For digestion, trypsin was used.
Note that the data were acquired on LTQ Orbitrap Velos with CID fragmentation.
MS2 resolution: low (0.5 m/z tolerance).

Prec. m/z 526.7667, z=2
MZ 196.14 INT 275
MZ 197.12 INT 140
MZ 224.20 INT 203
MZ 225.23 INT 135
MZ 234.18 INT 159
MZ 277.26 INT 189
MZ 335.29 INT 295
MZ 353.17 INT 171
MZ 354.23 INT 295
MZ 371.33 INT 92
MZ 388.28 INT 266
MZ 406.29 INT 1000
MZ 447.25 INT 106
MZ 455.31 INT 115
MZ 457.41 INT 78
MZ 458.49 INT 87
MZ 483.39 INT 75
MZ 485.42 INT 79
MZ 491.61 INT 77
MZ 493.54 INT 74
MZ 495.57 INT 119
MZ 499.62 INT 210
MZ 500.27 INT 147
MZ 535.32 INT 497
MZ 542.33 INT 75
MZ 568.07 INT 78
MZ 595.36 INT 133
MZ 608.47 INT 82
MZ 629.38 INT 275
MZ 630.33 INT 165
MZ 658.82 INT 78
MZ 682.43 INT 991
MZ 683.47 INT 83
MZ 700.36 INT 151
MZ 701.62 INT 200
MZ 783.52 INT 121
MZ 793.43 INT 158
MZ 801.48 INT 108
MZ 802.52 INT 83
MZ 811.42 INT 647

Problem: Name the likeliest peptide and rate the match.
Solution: {"QLEFEATSK": "firm, 99%"}

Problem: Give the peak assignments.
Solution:
| m/z | ion |
|---|---|
| 234.18 | y2 |
| 335.29 | y3 |
| 406.29 | y4 |
| 535.32 | y5 |
| 682.43 | y6 |
| 811.42 | y7 |
| 371.33 | b3 |
| 388.28 | y4-H2O |
| 793.43 | y7-H2O |
| 224.20 | b2-H2O |
| 353.17 | b3-H2O |
| 354.23 | b3-NH3 |
| 500.27 | b4-H2O |
| 629.38 | b5-H2O |
| 700.36 | b6-H2O |
| 801.48 | b7-H2O |
| 683.47 | y6 M+1 |

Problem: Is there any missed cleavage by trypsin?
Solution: No missed cleavages.

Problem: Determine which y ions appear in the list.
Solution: y2, y3, y4, y5, y6 and y7.

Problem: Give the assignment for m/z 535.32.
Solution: The ion observed at m/z 535.32 is y5. It represents the last 5 residues (EATSK), charge 1+.

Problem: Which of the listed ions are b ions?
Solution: b3.